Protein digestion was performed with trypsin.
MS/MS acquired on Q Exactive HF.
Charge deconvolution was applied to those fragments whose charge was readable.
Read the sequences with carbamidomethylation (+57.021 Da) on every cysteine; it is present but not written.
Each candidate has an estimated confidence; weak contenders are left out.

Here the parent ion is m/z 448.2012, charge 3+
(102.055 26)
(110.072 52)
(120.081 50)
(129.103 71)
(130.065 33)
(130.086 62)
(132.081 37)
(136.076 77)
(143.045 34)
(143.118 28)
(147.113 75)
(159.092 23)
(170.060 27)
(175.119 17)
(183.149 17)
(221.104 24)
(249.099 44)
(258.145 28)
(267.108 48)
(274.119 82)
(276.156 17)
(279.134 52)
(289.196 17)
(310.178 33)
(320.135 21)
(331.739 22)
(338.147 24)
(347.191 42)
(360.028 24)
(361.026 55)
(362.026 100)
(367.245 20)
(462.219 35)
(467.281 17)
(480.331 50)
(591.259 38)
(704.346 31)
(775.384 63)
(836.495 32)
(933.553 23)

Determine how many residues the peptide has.
11 amino acid residues.

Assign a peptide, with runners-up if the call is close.
DWEHALEDAEK
Assignment confidence: 0.99

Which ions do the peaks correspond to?
immonium E	102.055
immonium H	110.072
y1-H2O	129.103
y1-NH3	130.086
y1	147.113
immonium W	159.092
y2-H2O	258.145
a2	274.119
y2	276.156
EHA-H2O internal	320.135
EHA internal	338.147
y3	347.191
y4	462.219
y5	591.259
y6	704.346
y7	775.384

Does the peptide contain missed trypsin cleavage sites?
Zero.

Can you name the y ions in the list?
y1, y2, y3, y4, y5, y6 and y7.